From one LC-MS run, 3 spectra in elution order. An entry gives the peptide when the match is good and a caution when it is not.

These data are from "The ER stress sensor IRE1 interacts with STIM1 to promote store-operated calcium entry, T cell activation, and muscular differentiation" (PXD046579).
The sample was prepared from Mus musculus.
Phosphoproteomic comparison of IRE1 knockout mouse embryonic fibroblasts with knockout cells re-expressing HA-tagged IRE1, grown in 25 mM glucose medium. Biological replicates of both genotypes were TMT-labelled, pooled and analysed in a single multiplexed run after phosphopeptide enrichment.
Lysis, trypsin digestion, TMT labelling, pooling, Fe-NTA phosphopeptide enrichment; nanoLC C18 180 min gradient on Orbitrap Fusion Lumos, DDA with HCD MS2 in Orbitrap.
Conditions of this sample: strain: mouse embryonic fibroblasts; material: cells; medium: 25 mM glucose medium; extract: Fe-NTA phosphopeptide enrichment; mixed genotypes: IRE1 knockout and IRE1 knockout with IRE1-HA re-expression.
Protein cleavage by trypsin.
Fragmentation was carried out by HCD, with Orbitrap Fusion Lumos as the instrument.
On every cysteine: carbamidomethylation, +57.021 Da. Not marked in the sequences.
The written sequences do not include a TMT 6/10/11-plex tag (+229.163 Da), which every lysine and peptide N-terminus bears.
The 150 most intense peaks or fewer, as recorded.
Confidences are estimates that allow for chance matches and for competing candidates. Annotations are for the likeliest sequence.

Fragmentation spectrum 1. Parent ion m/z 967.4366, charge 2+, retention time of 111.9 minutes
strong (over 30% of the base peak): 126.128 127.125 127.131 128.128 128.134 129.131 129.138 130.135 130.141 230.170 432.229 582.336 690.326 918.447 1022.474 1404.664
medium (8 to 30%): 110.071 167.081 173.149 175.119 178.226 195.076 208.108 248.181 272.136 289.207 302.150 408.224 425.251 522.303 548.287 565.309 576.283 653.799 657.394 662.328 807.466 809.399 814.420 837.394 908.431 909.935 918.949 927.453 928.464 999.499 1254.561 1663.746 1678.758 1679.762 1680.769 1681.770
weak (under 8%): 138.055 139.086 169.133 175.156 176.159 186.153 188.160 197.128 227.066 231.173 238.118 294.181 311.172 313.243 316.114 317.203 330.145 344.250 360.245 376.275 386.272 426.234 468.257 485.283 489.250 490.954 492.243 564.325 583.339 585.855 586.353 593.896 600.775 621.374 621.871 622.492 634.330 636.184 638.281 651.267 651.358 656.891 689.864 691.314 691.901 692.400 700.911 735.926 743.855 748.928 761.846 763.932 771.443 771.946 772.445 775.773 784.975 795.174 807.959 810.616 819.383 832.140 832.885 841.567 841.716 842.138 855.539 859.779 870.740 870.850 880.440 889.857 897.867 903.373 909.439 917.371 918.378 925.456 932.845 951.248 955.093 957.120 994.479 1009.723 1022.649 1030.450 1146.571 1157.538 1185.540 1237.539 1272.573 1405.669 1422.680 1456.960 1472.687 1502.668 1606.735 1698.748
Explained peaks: 175.119 = y1 +R | 485.283 = y4 +PVN | 582.336 = y5 +P | 317.203 = b1 +S | 432.229 = b2 +D | 489.250 = b3 +G | 576.283 = b4 +S | 690.326 = b5 +N | 837.394 = b6 +F | 908.431 = b7 +A | 1022.474 = b8 +N | 1185.540 = b9 +Y | 272.136 = y2-NH3 | 468.257 = y4-NH3 | 565.309 = y5-NH3 | 651.358 = y6-H3PO4 | 814.420 = y7-H3PO4 | 999.499 = y9-H3PO4 | 1146.571 = y10-H3PO4 | 1404.664 = y13-H3PO4 | 819.383 = b6-H2O | 1254.561 = b10-H3PO4 | 289.207 = a1 | 548.287 = a4 | 662.328 = a5 | 809.399 = a6 | 880.440 = a7 | 994.479 = a8 | 1157.538 = a9 | 918.447 = precursor-H3PO4^2 | 169.133 = internal PV-CO | 197.128 = internal PV | 294.181 = internal PPV | 311.172 = internal PVN | 408.224 = internal PPVN | 230.170 = cleaved tag | 126.128 = reporter ion | 127.125 = reporter ion | 127.131 = reporter ion | 128.128 = reporter ion | 128.134 = reporter ion | 129.131 = reporter ion | 129.138 = reporter ion | 130.135 = reporter ion | 130.141 = reporter ion | 231.173 = cleaved tag+i | 583.339 = y5+i | 909.439 = b7+i | 918.949 = precursor-H3PO4^2+i | 1405.669 = y13-H3PO4+i
Proposed sequence: SDGSNFANYS(+79.97)PPVNR (confident)
Mods: phosphorylation on S10
Organism: Mus musculus

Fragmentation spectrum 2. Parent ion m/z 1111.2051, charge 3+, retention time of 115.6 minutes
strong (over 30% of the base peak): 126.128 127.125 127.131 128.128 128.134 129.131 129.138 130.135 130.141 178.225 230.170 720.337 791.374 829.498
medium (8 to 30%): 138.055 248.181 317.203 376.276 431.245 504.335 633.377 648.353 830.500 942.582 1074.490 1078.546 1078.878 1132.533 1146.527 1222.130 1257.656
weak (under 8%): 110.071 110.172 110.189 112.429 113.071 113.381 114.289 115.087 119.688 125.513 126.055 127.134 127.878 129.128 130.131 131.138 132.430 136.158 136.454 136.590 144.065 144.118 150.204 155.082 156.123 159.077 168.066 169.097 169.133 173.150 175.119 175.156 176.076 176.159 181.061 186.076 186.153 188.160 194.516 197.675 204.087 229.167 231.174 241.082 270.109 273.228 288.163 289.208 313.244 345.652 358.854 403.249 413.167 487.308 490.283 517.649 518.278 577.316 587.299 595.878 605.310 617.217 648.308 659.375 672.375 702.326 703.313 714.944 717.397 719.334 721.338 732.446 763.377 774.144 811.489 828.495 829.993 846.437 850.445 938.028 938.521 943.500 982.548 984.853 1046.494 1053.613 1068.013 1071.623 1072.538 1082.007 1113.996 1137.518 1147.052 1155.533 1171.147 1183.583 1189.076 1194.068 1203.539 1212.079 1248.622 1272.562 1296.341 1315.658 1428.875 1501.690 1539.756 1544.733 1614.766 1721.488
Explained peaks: 376.276 = y1 +K | 504.335 = y2 +Q | 633.377 = y3 +E | 732.446 = y4 +V | 829.498 = y5 +P | 942.582 = y6 +I | 1071.623 = y7 +E | 1428.875 = y8 +K | 714.944 = y8^2 | 938.028 = y12^2 | 317.203 = b1 +S | 431.245 = b2 +N | 518.278 = b3 +S | 605.310 = b4 +S | 720.337 = b5 +D | 791.374 = b6 +A | 1074.490 = b9 +PGE | 1203.539 = b10 +E | 487.308 = y2-NH3 | 811.489 = y5-H2O | 1053.613 = y7-H2O | 1222.130 = y18-H3PO4^2 | 1257.656 = y19-H3PO4^2 | 587.299 = b4-H2O | 702.326 = b5-H2O | 703.313 = b5-NH3 | 1272.562 = b11-H3PO4 | 1082.007 = b17-H3PO4^2 | 1146.527 = b18-H3PO4^2 | 289.208 = a1 | 403.249 = a2 | 490.283 = a3 | 577.316 = a4 | 763.377 = a6 | 1046.494 = a9 | 1078.546 = precursor-H3PO4^3 | 155.082 = internal PG | 169.097 = internal AP | 413.167 = internal PGEE | 717.397 = internal ETEK | 230.170 = cleaved tag | 126.128 = reporter ion | 127.125 = reporter ion | 127.131 = reporter ion | 127.134 = reporter ion | 128.128 = reporter ion | 128.134 = reporter ion | 129.128 = reporter ion | 129.131 = reporter ion | 129.138 = reporter ion | 130.131 = reporter ion | 130.135 = reporter ion | 130.141 = reporter ion | 131.138 = reporter ion | 231.174 = cleaved tag+i | 721.338 = b5+i | 830.500 = y5+i | 1078.878 = precursor-H3PO4^3+i
Proposed sequence: SNSSDAPGEES(+79.97)SSETEKEIPVEQK (possible); SNSSDAPGEESS(+79.97)SETEKEIPVEQK (unlikely); SNSSDAPGEESSS(+79.97)ETEKEIPVEQK (unlikely)
The peaks do not settle the modification site.
Organism: Mus musculus

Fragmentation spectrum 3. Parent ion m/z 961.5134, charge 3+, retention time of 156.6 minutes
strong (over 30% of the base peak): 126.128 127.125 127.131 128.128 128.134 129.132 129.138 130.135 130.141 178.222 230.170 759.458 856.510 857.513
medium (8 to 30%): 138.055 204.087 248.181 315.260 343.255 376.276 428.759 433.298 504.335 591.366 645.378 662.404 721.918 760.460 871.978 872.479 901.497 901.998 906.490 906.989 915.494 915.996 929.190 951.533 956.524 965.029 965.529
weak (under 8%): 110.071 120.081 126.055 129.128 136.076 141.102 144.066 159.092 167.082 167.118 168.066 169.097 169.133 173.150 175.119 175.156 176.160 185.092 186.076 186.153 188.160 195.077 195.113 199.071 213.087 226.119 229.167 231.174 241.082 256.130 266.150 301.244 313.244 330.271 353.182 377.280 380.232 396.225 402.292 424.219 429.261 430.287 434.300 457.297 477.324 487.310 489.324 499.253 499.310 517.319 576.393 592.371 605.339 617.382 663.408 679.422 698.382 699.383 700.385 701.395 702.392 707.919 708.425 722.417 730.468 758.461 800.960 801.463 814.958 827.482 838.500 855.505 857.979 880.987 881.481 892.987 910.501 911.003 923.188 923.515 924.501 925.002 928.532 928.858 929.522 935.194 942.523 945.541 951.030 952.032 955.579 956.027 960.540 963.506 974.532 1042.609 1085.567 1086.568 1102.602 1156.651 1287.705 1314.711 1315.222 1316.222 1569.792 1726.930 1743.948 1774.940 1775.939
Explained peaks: 376.276 = y1 +K | 433.298 = y2 +G | 504.335 = y3 +A | 591.366 = y4 +S | 662.404 = y5 +A | 759.458 = y6 +P | 380.232 = y6^2 | 856.510 = y7 +P | 428.759 = y7^2 | 955.579 = y8 +V | 1042.609 = y9 +S | 1156.651 = y10 +N | 343.255 = b1 +L | 430.287 = b2 +S | 517.319 = b3 +S | 645.378 = b4 +Q | 758.461 = b5 +L | 487.310 = y3-NH3 | 838.500 = y7-H2O | 499.310 = b3-H2O | 827.482 = b6-H3PO4 | 956.524 = b7-H3PO4 | 1085.567 = b8-H3PO4 | 721.918 = b9-H3PO4^2 | 814.958 = b10-H3PO4^2 | 871.978 = b11-H3PO4^2 | 915.494 = b12-H3PO4^2 | 965.029 = b13-H3PO4^2 | 315.260 = a1 | 402.292 = a2 | 489.324 = a3 | 617.382 = a4 | 730.468 = a5 | 141.102 = internal PA-CO | 167.118 = internal PP-CO | 169.097 = internal PA | 195.113 = internal PP | 256.130 = internal PAS | 266.150 = internal PPA | 353.182 = internal PPAS | 424.219 = internal PPASA | 159.092 = Imm-W | 230.170 = cleaved tag | 126.128 = reporter ion | 127.125 = reporter ion | 127.131 = reporter ion | 128.128 = reporter ion | 128.134 = reporter ion | 129.128 = reporter ion | 129.132 = reporter ion | 129.138 = reporter ion | 130.135 = reporter ion | 130.141 = reporter ion | 231.174 = cleaved tag+i | 377.280 = y1+i | 429.261 = y7^2+i | 434.300 = y2+i | 592.371 = y4+i | 663.408 = y5+i | 722.417 = b9-H3PO4^2+i | 760.460 = y6+i | 857.513 = y7+i | 872.479 = b11-H3PO4^2+i | 915.996 = b12-H3PO4^2+i | 965.529 = b13-H3PO4^2+i | 1086.568 = b8-H3PO4+i
Proposed sequence: LSSQLS(+79.97)EEKWNSVPPASAGK (confident)
Mods: phosphorylation on S6
Organism: Mus musculus